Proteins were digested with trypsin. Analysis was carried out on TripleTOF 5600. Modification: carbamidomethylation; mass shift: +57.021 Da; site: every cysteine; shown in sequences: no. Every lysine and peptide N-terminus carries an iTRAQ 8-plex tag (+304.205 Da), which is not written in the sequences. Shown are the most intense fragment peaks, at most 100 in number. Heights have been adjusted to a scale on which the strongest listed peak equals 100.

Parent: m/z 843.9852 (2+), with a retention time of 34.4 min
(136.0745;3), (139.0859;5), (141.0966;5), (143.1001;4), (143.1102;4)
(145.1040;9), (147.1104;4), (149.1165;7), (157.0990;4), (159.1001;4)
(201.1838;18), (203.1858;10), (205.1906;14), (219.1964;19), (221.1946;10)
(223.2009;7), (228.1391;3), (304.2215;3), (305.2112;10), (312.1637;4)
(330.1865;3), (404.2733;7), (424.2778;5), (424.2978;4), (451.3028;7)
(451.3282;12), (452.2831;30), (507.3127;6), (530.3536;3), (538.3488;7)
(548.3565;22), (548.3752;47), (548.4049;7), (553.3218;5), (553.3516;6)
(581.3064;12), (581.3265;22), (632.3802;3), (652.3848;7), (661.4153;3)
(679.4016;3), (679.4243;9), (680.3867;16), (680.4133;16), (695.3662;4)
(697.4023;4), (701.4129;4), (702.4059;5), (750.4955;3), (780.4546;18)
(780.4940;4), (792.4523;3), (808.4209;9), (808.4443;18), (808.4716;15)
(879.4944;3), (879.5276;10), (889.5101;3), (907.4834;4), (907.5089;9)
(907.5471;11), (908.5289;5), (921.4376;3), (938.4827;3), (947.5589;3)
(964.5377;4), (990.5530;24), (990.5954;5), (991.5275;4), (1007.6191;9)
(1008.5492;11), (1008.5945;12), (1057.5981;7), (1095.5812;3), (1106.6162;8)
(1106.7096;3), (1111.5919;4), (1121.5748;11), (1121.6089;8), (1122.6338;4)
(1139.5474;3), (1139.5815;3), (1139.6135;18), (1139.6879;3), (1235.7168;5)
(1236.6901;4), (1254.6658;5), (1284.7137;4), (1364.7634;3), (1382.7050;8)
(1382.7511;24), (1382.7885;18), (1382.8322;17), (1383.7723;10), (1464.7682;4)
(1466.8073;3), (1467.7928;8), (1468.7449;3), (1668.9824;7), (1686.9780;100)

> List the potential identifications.
FEVQVTMPK
Chance of being right: 99%
Other contenders: n/a

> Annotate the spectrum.
y2 = 548.3752, y3 = 679.4016, y4 = 780.4546, y5 = 879.5276, y8 = 1235.7168, b1 = 452.2831, b2 = 581.3265, b3 = 680.3867, b4 = 808.4443, b5 = 907.5089, b6 = 1008.5492, b7 = 1139.6135, b5-H2O = 889.5101, b6-H2O = 990.5530, b6-NH3 = 991.5275, b7-H2O = 1121.6089, a1 = 424.2778, a2 = 553.3218, a3 = 652.3848, whole tag = 305.2112

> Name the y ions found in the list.
y2, y3, y4, y5 and y8.

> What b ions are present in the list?
b1, b2, b3, b4, b5, b6 and b7.